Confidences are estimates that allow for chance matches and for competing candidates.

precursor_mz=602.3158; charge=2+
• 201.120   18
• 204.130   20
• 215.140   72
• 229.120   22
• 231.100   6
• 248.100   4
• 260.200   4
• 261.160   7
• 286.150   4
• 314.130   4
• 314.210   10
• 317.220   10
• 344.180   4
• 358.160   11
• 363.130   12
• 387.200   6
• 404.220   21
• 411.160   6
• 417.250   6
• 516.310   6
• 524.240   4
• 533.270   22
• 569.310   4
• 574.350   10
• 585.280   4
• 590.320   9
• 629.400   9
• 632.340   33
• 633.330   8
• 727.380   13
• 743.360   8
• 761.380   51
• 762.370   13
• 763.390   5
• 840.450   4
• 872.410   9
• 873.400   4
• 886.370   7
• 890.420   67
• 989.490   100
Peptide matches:
#1 TIVEEVETQR: near certain, 99%
Explained intensity: 70%
Cleavages seen: 6 of 9
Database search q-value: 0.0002
Peptide ends: one end was not made by the enzyme
Residues whose order the peaks leave open: T1-I2, T8-R10
Fragment annotation: 989.49 y8; 215.14 b2; 890.42 y7; 761.38 y6; 632.34 y5; 533.27 y4; 229.12 internal VE; 404.22 y3; 358.16 internal VEE; 314.21 b3; 872.41 y7-H2O; 743.36 y6-H2O; 231.10 internal ET; 387.20 y3-NH3; 873.40 y7-NH3; 286.15 y2-NH3

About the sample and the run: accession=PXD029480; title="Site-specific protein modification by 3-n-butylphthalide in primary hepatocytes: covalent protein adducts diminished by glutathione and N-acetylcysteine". Sample origin: Rattus norvegicus. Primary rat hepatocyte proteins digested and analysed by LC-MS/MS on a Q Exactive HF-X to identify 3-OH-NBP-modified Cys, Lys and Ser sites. The protease used was trypsin. Which instrument? Q Exactive HF-X.